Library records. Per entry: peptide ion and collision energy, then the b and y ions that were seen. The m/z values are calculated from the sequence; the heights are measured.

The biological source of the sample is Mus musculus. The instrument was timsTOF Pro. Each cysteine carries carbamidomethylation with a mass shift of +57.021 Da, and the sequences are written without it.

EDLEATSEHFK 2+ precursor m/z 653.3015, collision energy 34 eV
358.161   24 = b3 / 431.240   46 = y3 / 487.203   48 = b4 / 558.241   55 = b5 / 560.283   55 = y4 / 647.315   74 = y5
659.288   45 = b6 / 748.362   100 = y6 / 819.400   69 = y7 / 948.442   50 = y8 / 1012.422   37 = b9 / 1061.526   40 = y9

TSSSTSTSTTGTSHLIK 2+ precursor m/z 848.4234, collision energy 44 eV
551.231   74 = b6 / 597.372   92 = y5 / 698.420   37 = y6 / 755.441   32 = y7 / 856.489   75 = y8 / 941.406   49 = b10
957.536   100 = y9 / 1044.568   49 = y10

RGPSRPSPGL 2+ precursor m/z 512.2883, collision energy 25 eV
311.183   53 = b3 / 373.208   45 = y4 / 398.215   73 = b4 / 470.261   53 = y5 / 554.316   14 = b5 / 626.362   76 = y6
651.369   32 = b6 / 713.394   17 = y7 / 810.447   53 = y8 / 867.468   100 = y9

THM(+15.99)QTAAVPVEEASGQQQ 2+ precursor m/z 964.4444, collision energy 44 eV
460.215   85 = y4 / 547.247   80 = y5 / 615.256   62 = b5 / 618.284   63 = y6 / 747.327   100 = y7 / 757.330   72 = b7
856.398   31 = b8 / 876.369   32 = y8 / 1052.519   14 = b10 / 1072.491   85 = y10

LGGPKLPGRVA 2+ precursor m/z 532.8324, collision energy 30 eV
402.246   23 = y4 / 453.282   27 = b5 / 499.299   100 = y5 / 566.366   33 = b6 / 612.383   64 = y6 / 720.440   20 = b8
740.478   20 = y7 / 837.531   20 = y8 / 894.552   22 = y9 / 951.573   30 = y10

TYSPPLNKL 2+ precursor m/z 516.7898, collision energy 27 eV
352.150   40 = b3 / 374.240   17 = y3 / 449.203   8 = b4 / 487.324   7 = y4 / 584.377   41 = y5 / 659.340   5 = b6
681.429   81 = y6 / 768.461   100 = y7 / 773.383   7 = b7 / 901.478   5 = b8 / 931.525   15 = y8

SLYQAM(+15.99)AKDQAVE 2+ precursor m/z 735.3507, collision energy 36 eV
318.166   25 = y3 / 364.187   82 = b3 / 446.225   29 = y4 / 492.245   100 = b4 / 561.251   46 = y5 / 563.282   44 = b5
689.346   14 = y6 / 710.318   37 = b6 / 760.384   83 = y7 / 781.355   39 = b7 / 907.419   69 = y8 / 909.450   32 = b8
978.456   93 = y9 / 1024.477   22 = b9

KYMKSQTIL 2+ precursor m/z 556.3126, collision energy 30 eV
423.206   58 = b3 / 474.292   52 = y4 / 551.301   68 = b4 / 561.324   24 = y5 / 638.333   10 = b5 / 689.419   40 = y6
766.392   30 = b6 / 820.460   100 = y7 / 867.439   85 = b7 / 980.523   96 = b8 / 983.523   42 = y8